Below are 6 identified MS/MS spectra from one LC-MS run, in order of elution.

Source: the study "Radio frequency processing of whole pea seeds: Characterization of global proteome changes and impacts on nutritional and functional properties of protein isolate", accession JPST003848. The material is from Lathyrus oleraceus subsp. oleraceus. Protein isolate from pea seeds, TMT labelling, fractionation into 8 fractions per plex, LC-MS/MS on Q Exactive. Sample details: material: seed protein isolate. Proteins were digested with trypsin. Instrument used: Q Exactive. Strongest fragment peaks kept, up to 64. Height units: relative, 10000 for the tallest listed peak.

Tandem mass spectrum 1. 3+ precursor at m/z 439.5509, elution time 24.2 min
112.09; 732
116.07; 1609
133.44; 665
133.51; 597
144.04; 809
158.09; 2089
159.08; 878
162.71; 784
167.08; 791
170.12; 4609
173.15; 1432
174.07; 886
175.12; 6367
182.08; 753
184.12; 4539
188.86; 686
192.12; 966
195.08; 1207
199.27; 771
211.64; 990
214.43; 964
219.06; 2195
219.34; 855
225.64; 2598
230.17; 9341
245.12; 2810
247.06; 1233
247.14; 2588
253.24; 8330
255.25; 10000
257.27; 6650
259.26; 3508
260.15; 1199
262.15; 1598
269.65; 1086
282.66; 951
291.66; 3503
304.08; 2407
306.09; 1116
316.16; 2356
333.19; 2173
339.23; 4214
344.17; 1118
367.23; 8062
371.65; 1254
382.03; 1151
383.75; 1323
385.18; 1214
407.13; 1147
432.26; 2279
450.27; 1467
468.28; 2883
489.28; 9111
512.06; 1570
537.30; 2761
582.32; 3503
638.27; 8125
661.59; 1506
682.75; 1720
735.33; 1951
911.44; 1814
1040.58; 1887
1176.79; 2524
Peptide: [+229.1629]-HTNPC[+45.9877]GVASR [high, 90%]
Explained peaks: 112.09 immonium R-NH3, 158.09 y1-NH3, 159.08 internal AS, 175.12 y1, 184.12 b1^2+, 219.06 internal PC[+45.9877]-CO, 225.64 b2-H2O^2+, 230.17 intact tag, 245.12 y2-NH3, 247.06 internal PC[+45.9877], 262.15 y2, 282.66 b3-H2O^2+, 291.66 b3^2+, 304.08 internal PC[+45.9877]G, 306.09 internal C[+45.9877]GV, 316.16 y3-NH3, 333.19 y3, 339.23 a1, 367.23 b1, 432.26 y4, 450.27 b2-H2O, 468.28 b2, 489.28 y5, 582.32 b3, 638.27 y6, 735.33 y7

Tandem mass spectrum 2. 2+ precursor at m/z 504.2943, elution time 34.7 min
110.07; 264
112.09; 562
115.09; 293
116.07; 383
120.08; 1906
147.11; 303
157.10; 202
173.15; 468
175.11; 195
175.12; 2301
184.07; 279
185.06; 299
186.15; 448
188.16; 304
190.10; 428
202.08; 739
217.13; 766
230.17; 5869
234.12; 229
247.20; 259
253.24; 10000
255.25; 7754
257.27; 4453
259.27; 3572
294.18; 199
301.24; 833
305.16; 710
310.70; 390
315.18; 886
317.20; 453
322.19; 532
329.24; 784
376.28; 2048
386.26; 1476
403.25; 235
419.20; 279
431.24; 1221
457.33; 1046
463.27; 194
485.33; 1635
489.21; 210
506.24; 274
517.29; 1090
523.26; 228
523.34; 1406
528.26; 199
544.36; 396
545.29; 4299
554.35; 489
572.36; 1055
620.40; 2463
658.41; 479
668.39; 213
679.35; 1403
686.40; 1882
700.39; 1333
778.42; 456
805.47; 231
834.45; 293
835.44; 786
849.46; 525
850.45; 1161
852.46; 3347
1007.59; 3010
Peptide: (+229.16)-VGVSNFR [very high, 99%]
Modified residues: a TMT 6/10/11-plex tag on the N-terminus; Chemical formula: C42[13C]4H75N12[15N]O12; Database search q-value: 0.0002; Stretches of unproven order: none
Explained peaks: 112.09 immonium R-NH3, 120.08 immonium F, 175.12 y1, 230.17 intact tag, 301.24 a1, 305.16 y2-NH3, 322.19 y2, 329.24 b1, 386.26 b2, 419.20 y3-NH3, 457.33 a3, 485.33 b3, 506.24 y4-NH3, 523.26 y4, 544.36 a4, 554.35 b4-H2O, 572.36 b4, 658.41 a5, 668.39 b5-H2O, 679.35 y6, 686.40 b5, 1007.59 p

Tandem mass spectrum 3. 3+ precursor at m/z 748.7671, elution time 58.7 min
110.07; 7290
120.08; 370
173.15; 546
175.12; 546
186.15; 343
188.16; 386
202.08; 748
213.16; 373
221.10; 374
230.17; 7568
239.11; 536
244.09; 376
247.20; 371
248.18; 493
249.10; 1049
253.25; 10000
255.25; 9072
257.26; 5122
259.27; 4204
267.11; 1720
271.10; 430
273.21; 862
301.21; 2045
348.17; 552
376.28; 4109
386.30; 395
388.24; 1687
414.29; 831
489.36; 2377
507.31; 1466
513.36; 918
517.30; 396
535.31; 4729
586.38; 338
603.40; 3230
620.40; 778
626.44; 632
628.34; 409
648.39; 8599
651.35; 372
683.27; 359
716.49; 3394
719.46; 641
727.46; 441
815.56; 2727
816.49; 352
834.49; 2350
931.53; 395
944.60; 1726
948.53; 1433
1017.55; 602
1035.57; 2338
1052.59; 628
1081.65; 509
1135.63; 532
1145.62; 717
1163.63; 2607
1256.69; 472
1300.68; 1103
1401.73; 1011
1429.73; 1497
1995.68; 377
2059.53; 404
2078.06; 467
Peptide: (+229.16)-ASFLVSNSQHEVLNLK(+229.16) [very high, 99%]
Modified residues: a TMT 6/10/11-plex tag on the N-terminus and a TMT 6/10/11-plex tag on K16; Chemical formula: C95[13C]8H168N24[15N]2O29; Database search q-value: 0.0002; Organism: Pisum sativum; Stretches of unproven order: V5-S6
Explained peaks: 110.07 immonium H, 120.08 immonium F, 202.08 internal SN, 213.16 internal LV, 230.17 intact tag, 239.11 internal HE-CO, 249.10 internal HE-H2O, 267.11 internal HE, 273.21 a1, 301.21 b1, 376.28 y1, 388.24 b2, 489.36 y2, 507.31 a3, 517.30 b3-H2O, 535.31 b3, 586.38 y3-NH3, 603.40 y3, 620.40 a4, 648.39 b4, 716.49 y4, 815.56 y5, 834.49 b6, 944.60 y6, 948.53 b7, 1017.55 b8-H2O, 1035.57 b8, 1081.65 y7, 1135.63 a9, 1145.62 b9-H2O, 1163.63 b9, 1300.68 b10, 1401.73 a11, 1429.73 b11

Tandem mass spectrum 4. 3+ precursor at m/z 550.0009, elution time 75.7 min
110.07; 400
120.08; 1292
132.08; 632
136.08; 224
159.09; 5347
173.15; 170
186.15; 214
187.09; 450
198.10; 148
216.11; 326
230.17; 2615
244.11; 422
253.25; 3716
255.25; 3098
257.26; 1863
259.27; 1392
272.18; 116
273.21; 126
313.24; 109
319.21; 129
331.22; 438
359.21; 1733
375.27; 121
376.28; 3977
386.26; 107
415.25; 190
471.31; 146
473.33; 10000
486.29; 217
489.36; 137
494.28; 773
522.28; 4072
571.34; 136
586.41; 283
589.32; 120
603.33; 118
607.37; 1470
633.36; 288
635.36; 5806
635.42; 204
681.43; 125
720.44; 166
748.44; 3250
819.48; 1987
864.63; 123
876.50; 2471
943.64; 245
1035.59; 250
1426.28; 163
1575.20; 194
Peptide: (+229.16)-EYIIAGWLPK(+229.16) [very high, 99%]
Modified residues: a TMT 6/10/11-plex tag on the N-terminus and a TMT 6/10/11-plex tag on K10; Chemical formula: C75[13C]8H128N14[15N]2O18; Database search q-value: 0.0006; Organism: Pisum sativum; Stretches of unproven order: none
Explained peaks: 136.08 immonium Y, 159.09 immonium W, 216.11 internal GW-CO, 230.17 intact tag, 244.11 internal GW, 331.22 a1, 359.21 b1, 376.28 y1, 473.33 y2, 494.28 a2, 522.28 b2, 586.41 y3, 607.37 a3, 635.36 b3, 720.44 a4, 748.44 b4, 819.48 b5, 876.50 b6

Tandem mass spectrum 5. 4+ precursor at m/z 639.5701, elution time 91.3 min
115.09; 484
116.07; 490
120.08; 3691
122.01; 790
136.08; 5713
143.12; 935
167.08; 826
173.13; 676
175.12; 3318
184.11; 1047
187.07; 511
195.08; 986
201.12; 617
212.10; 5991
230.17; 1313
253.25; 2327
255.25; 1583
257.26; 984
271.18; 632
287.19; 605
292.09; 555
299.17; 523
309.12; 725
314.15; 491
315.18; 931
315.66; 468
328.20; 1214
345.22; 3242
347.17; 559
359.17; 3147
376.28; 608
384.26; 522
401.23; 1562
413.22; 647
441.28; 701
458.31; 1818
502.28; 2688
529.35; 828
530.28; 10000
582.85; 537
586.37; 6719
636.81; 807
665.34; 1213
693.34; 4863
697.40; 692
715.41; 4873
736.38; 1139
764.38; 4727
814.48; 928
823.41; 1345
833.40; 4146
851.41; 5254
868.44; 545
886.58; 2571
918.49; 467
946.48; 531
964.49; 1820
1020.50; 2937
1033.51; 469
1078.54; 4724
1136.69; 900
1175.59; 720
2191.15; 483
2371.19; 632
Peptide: [+229.1629]-GNEYASLNPNFVGC[+45.9877]VEGALGIR [high, 90%]
Organism: Pisum sativum
Explained peaks: 120.08 immonium F, 136.08 immonium Y, 173.13 internal SL-CO, 175.12 y1, 184.11 internal NP-CO, 187.07 internal EG, 201.12 internal SL, 212.10 internal NP, 230.17 intact tag, 271.18 y2-NH3, 287.19 b1, 299.17 internal GALG, 328.20 y3-NH3, 345.22 y3, 359.17 internal PNF, 401.23 b2, 441.28 y4-NH3, 458.31 y4, 502.28 a3, 529.35 y5, 530.28 b3, 586.37 y6, 665.34 a4, 693.34 b4, 697.40 y7-H2O, 715.41 y7, 736.38 a5, 764.38 b5, 814.48 y8, 823.41 a6, 833.40 b6-H2O, 851.41 b6, 946.48 b7-H2O, 964.49 b7, 1020.50 y10, 1078.54 b8, 1175.59 b9

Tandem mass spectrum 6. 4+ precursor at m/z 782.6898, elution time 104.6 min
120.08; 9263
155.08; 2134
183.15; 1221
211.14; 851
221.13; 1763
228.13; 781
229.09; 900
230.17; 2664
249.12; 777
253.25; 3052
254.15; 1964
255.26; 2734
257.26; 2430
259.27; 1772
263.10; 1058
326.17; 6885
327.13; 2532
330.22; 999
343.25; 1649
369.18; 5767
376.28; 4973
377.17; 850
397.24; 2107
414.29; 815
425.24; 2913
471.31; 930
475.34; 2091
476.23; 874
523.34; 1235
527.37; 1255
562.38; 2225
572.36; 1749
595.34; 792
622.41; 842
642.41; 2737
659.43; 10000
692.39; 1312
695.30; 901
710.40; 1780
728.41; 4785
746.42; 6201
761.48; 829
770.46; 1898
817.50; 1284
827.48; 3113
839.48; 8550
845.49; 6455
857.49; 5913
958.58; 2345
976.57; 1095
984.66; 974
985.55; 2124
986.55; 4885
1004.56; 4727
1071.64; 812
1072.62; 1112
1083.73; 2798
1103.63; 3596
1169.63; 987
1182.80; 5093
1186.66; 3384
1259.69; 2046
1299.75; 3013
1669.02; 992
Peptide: (+229.16)-LLADQSFVSSILASLPGVDPNDPSVK(+229.16) [high, 90%]
Modified residues: a TMT 6/10/11-plex tag on the N-terminus and a TMT 6/10/11-plex tag on K26; Chemical formula: C135[13C]8H233N31[15N]2O44; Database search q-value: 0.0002; Organism: Pisum sativum; Stretches of unproven order: L2-A3, S9-D19, P20-D22
Explained peaks: 120.08 immonium F, 155.08 internal PG, 183.15 internal LP-CO, 211.14 internal LP, 230.17 intact tag, 254.15 internal PGV, 327.13 internal DPN, 330.22 y4^2+, 343.25 b1, 369.18 internal PGVD, 376.28 y1, 475.34 y2, 527.37 b3, 562.38 y3, 642.41 b4, 659.43 y4, 770.46 b5, 839.48 b6-H2O, 857.49 b6, 976.57 a7, 985.55 y7, 986.55 b7-H2O, 1004.56 b7, 1103.63 b8, 1259.69 b10-H2O